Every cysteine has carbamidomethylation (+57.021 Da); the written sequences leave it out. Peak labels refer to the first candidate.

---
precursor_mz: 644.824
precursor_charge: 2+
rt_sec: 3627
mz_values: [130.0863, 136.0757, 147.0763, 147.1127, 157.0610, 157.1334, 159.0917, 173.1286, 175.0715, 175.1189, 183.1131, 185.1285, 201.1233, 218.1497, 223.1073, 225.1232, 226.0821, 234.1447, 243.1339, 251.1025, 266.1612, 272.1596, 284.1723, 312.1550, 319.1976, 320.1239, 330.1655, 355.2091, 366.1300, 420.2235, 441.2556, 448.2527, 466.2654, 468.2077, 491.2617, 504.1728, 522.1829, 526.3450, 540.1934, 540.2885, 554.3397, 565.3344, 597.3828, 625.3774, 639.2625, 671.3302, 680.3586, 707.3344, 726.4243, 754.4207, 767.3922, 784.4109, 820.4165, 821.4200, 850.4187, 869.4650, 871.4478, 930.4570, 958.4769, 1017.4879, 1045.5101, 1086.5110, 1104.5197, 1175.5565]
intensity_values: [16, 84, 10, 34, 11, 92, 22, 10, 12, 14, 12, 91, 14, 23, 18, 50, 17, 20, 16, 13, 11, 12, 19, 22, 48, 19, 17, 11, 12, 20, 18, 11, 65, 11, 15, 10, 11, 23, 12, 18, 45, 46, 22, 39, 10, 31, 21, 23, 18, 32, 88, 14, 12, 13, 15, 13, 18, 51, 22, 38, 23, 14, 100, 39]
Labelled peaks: 130.0863 -> y1-NH3 | 136.0757 -> immonium Y | 147.0763 -> internal-SS-CO | 147.1127 -> y1 | 157.0610 -> internal-SS-H2O | 157.1334 -> a2 | 175.0715 -> internal-SS | 185.1285 -> b2 | 201.1233 -> y2-NH3 | 218.1497 -> y2 | 223.1073 -> internal-SY-CO | 251.1025 -> internal-SY | 272.1596 -> b3 | 319.1976 -> y3 | 366.1300 -> internal-YSD | 448.2527 -> y4-H2O | 466.2654 -> y4 | 565.3344 -> y5 | 680.3586 -> y6 | 767.3922 -> y7 | 930.4570 -> y8 | 1017.4879 -> y9 | 1086.5110 -> y10-H2O | 1104.5197 -> y10 | 1175.5565 -> y11
Call: IASSYSDVFTAK (very strong, 99%)
Modified residues: none
Explained intensity: 56%
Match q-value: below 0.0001
Protein: Leucine aminopeptidase 1 (KK1_031097, A0A151RXM3)
Protein positions: 285-296
Taxon: Cajanus cajan
Order taken from the database: none
Likely interfering peptide: RVGAGLAENQNLSEAWSK (3+), giving 234.1447 -> y2 | 420.2235 -> y3 | 441.2556 -> b5 | 491.2617 -> y4 | 554.3397 -> b6 | 625.3774 -> b7 | 707.3344 -> y6 | 754.4207 -> b8 | 820.4165 -> y7

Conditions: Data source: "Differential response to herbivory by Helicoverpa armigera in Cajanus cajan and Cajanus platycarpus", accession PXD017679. The sample was sourced from Cajanus cajan. Experimental condition: material: leaf. Proteolysis: trypsin. Data acquired on Q Exactive HF.